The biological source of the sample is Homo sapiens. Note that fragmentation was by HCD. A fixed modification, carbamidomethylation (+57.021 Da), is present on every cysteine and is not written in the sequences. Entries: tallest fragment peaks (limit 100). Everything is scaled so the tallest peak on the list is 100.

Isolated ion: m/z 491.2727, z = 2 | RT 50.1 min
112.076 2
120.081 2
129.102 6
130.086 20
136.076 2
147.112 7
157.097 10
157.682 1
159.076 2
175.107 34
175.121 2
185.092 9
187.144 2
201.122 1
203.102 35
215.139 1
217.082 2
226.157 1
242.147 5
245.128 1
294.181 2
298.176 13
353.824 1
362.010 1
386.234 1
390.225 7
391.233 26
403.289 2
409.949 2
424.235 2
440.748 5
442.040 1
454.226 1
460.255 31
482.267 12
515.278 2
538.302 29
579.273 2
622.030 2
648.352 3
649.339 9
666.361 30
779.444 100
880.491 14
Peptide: TTLQFPFK [secure]
PTMs: none
Precursor mass error: -2.3 ppm
Protein: Proto-oncogene vav (VAV1, P15498)
Protein positions: 759-766
Taxon: Homo sapiens
Order taken from the database: none
Peak annotations: 120.081 is imm. F; 129.102 is y1-H2O; 130.086 is y1-NH3; 147.112 is y1; 175.107 is a2; 185.092 is b2-H2O; 187.144 is int. TL-CO; 203.102 is b2; 215.139 is int. TL; 242.147 is int. LQ; 245.128 is int. FP; 294.181 is y2; 298.176 is b3-H2O; 390.225 is y6 2+; 391.233 is y3; 440.748 is y7 2+; 482.267 is precursor-H2O 2+; 538.302 is y4; 649.339 is y5-NH3; 666.361 is y5; 779.444 is y6; 880.491 is y7